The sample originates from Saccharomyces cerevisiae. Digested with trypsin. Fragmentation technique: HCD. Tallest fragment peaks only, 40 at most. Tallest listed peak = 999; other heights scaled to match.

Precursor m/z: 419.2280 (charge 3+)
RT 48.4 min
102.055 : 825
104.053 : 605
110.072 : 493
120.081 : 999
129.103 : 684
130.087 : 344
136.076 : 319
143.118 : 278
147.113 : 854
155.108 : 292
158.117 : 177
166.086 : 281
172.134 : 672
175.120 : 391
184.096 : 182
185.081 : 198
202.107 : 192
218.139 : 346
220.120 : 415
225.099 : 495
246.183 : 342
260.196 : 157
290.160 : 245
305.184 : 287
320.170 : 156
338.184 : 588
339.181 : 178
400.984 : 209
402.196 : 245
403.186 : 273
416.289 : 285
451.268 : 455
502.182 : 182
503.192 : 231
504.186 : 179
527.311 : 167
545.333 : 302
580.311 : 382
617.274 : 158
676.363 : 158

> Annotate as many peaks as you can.
147.113 -> y1, 246.183 -> y2, 416.289 -> y4, 545.333 -> y5, 225.099 -> b2, 338.184 -> b3, 451.268 -> b4, 580.311 -> b5, 129.103 -> y1-H2O, 130.087 -> y1-NH3, 320.170 -> b3-H2O, 102.055 -> E immonium, 104.053 -> M immonium, 110.072 -> H immonium

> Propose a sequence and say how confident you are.
HSLLEMEGIVK
Assignment confidence: 90%

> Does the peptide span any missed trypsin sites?
Zero missed sites.

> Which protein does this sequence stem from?
Large ribosomal subunit protein uL11m (MRPL19, P53875), residues 133 to 143.

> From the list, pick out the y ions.
y1, y2, y4 and y5.

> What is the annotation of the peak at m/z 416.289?
The peak at m/z 416.289 is assigned to y4, which represents the last 4 residues (GIVK), charge 1+.